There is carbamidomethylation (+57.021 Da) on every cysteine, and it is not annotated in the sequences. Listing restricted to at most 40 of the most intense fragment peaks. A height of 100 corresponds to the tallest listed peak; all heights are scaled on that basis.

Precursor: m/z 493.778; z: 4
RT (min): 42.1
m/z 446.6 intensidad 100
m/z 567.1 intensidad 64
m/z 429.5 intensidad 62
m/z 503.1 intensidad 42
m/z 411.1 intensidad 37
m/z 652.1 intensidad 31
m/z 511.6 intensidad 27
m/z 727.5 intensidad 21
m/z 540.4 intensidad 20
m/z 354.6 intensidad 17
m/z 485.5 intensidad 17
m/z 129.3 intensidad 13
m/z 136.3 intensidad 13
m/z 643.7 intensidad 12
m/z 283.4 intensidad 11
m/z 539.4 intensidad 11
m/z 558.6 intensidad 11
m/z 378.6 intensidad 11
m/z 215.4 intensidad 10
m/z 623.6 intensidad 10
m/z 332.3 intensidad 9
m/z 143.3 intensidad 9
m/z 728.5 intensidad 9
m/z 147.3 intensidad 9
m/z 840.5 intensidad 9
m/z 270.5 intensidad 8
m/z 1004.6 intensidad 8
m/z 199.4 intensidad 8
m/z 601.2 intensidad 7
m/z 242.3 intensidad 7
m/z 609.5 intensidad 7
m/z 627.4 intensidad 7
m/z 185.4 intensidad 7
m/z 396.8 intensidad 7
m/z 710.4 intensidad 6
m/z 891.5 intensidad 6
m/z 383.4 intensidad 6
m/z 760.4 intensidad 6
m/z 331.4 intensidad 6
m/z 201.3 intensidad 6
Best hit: RHEHFLALQLGIQPGQK
Probability correct: 99%
Not ruled out: none close
Molecular formula: C89H142N28O23
Calculated monoisotopic mass: 1971.0803 Da
Matched intensity: 72%
Cleavages seen: 10 of 16
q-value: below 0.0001
Precursor neutral mass: 1971.083 Da
Residues whose order the peaks leave open: R1-F5, I12-Q13, G15-Q16
Fragment ions:
y1 +K 147.3
y3 +GQ 332.3
y4 +P 429.5
y4²⁺ 215.4
y7 +GIQ 727.5
y8 +L 840.5
b5²⁺ 354.6
b6²⁺ +L 411.1
b7 +A 891.5
b7²⁺ 446.6
b8 +L 1004.6
b8²⁺ 503.1
b9²⁺ +Q 567.1
b9³⁺ 378.6
b10²⁺ +L 623.6
b11²⁺ +G 652.1
b16³⁺ 609.5
y5-H2O 539.4
y5-NH3 540.4
y7-NH3 710.4
y7 13C 728.5

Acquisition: The material is from Arabidopsis thaliana. Sample details: material: seedlings; time: 10 days old. Digest: trypsin. Instrument | Orbitrap Fusion. Fragment m/z values are accurate only to about 0.5.